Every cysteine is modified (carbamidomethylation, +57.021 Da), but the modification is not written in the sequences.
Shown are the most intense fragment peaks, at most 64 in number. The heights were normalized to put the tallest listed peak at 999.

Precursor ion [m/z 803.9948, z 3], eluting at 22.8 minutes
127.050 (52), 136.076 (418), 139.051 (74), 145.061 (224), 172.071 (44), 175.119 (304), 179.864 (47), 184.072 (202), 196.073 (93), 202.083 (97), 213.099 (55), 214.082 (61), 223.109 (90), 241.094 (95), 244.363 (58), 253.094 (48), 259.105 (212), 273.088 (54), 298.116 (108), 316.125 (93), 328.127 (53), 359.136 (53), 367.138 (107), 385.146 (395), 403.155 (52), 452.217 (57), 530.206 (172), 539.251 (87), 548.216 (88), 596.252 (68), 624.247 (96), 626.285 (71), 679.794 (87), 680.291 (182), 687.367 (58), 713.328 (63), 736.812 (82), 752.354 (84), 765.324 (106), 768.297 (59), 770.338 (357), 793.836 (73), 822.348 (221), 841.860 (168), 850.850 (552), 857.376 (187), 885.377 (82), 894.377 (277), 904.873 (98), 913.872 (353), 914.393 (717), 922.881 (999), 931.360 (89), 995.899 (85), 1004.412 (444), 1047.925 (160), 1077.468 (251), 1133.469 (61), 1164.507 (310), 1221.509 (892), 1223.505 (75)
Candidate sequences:
#1 GSGGGSYGSGGGGGGHGSYGSGSSSGGYR	0.99
Modifications: none
Formula: C95H136N34O41
Monoisotopic mass: 2408.9602 Da
Bonds covered: 24 of 28
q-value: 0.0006
Stretches of unproven order: G1-S2, G26-Y28
Annotation: 127.050: b2-H2O, 136.076: immonium Y, 145.061: b2, 172.071: GGG internal, 175.119: y1, 184.072: b3-H2O, 202.083: b3, 241.094: b4-H2O, 259.105: b4, 298.116: b5-H2O, 316.125: b5, 385.146: b6-H2O, 403.155: b6, 452.217: y4, 539.251: y5, 548.216: b7-H2O, 626.285: y6, 679.794: y14^2, 713.328: y7, 736.812: y16^2, 765.324: y17^2, 768.297: b20-H2O^2, 770.338: y8, 793.836: y18^2, 822.348: y19^2, 841.860: y20-H2O^2, 850.850: y20^2, 857.376: y9, 885.377: y21-H2O^2, 894.377: y21^2, 913.872: y22-H2O^2, 914.393: y10, 922.881: y22^2, 995.899: y23-NH3^2, 1004.412: y23^2, 1047.925: y24^2, 1077.468: y11, 1133.469: y27^2, 1164.507: y12, 1221.509: y13

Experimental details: Sample species: Arabidopsis thaliana. The sample: material: seedlings; genotype: expressing LTi6b-GFP; treatment: control bait LTi6b-GFP; time: 10 days old; extract: GFP-Trap immunoprecipitation, on-bead trypsin digest. Peptides were produced with trypsin as the protease. Precursors were fragmented using HCD; instrument: Q Exactive.